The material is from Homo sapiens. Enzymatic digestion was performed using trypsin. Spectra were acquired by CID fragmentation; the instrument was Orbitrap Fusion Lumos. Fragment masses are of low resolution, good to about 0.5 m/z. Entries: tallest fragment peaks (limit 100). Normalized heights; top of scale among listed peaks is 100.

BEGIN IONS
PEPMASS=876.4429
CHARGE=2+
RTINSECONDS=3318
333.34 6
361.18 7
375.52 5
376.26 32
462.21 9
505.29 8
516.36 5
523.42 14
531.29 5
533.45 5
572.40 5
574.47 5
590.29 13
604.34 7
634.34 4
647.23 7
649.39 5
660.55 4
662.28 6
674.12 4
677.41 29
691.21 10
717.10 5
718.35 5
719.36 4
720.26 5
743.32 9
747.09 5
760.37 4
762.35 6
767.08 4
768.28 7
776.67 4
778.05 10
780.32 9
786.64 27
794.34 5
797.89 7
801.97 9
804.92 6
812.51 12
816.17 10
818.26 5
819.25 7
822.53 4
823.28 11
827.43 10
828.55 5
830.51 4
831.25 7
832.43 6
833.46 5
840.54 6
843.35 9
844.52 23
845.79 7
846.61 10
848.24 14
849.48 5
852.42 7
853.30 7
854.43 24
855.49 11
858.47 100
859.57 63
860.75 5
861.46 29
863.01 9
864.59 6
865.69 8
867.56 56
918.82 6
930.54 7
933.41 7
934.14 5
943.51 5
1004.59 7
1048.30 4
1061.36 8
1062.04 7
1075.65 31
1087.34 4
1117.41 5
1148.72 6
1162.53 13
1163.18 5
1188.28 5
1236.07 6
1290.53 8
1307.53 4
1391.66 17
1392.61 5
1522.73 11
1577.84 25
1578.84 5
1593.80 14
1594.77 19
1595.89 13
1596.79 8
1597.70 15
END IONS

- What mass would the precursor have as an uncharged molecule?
  With 1.00728 as the proton mass, (m/z − 1.00728) × 2 = 1750.871 Da.

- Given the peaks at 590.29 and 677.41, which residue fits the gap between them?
  The peaks are 87.12 apart, matching serine (S) with residue mass 87.03.

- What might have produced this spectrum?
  {"(+229.16)-MTQSPSSLSASVGDR": 0.99}

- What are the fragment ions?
  333.34	a1
361.18	b1
462.21	b2
572.40	b3-H2O
590.29	b3
604.34	y6
649.39	a4
677.41	b4
691.21	y7
843.35	b6-H2O
844.52	b6-NH3
861.46	b6
867.56	prec-H2O 2+
930.54	b7-H2O
1075.65	y11
1148.72	b9
1162.53	y12
1391.66	y14
1392.61	y14 13C
1577.84	b14
1578.84	b14 13C